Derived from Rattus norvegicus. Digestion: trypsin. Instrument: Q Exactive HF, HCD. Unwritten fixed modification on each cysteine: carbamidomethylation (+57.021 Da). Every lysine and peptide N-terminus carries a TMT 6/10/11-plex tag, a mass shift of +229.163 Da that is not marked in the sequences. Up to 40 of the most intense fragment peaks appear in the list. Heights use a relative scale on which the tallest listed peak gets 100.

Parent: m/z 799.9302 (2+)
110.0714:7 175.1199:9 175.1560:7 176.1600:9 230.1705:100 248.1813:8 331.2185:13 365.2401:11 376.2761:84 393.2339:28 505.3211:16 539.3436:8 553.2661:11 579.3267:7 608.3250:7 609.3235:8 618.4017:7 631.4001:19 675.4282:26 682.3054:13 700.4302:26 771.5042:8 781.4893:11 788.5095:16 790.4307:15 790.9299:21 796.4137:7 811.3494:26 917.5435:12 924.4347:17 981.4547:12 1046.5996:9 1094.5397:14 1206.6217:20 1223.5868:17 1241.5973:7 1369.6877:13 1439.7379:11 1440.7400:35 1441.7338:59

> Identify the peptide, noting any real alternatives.
YCEELGLEK
Match confidence: 99%

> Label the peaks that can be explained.
230.1705 cleaved tag, 376.2761 y1, 393.2339 b1, 811.3494 b4, 675.4282 y4, 790.9299 p-H2O++, 1206.6217 y8, 1223.5868 b8, 924.4347 b5, 505.3211 y2, 788.5095 y5, 1094.5397 b7, 682.3054 b3, 981.4547 b6, 917.5435 y6, 553.2661 b2, 365.2401 a1, 1046.5996 y7, 618.4017 y3

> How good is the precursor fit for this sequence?
m/z calculated: 799.9286. Resulting error: +1.9 ppm.

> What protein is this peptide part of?
Thrombospondin type-1 domain-containing protein 7A (Thsd7a, F1MA97), residues 1252 to 1260.